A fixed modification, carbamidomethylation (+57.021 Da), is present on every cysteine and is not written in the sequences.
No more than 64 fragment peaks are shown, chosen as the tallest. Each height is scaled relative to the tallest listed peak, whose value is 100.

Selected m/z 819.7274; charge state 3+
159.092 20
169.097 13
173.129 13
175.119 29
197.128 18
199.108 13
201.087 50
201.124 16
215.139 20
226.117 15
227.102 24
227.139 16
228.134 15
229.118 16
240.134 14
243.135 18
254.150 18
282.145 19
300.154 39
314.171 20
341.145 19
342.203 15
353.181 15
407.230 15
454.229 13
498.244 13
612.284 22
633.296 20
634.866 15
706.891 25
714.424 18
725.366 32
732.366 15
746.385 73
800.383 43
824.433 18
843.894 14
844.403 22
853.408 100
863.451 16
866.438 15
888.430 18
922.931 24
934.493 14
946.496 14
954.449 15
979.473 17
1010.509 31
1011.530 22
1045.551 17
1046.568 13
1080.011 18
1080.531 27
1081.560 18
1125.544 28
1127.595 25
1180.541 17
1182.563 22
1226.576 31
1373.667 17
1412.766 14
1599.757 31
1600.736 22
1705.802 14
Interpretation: EAVAELASSPEFTDWVINHADR
Match confidence: very high
Elemental formula: C108H161N29O37; Calculated mass: 2456.1608 Da; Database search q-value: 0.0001; Neutral mass: 2456.160 Da; Order taken from the database: E1-A2, A4-E5, A7-S8, P10-E11, H19-D21
What each peak is:
  159.092 Imm-W
  175.119 y1
  201.087 b2
  282.145 b3-H2O
  300.154 b3
  314.171 internal AEL
  353.181 b4-H2O
  498.244 y4
  612.284 y5
  725.366 y6
  800.383 y13(2+)
  824.433 y7
  843.894 y14(2+)
  844.403 y14(2+) iso1
  922.931 y16(2+)
  979.473 y17(2+)
  1010.509 y8
  1125.544 y9
  1226.576 y10
  1373.667 y11
  1599.757 y13

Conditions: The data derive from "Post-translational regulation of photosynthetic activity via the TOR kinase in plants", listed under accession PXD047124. The sample comes from Nicotiana benthamiana. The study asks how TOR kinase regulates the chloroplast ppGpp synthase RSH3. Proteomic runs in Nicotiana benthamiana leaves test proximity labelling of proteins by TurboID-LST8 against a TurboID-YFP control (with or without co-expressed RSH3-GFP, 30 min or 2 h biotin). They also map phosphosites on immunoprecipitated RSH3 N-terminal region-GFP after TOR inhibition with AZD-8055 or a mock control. The sample: material: leaf; treatment: biotin labelling; extract: streptavidin enrichment of biotinylated proteins. Peptides were generated by digestion with trypsin. Instrument: Q Exactive, HCD.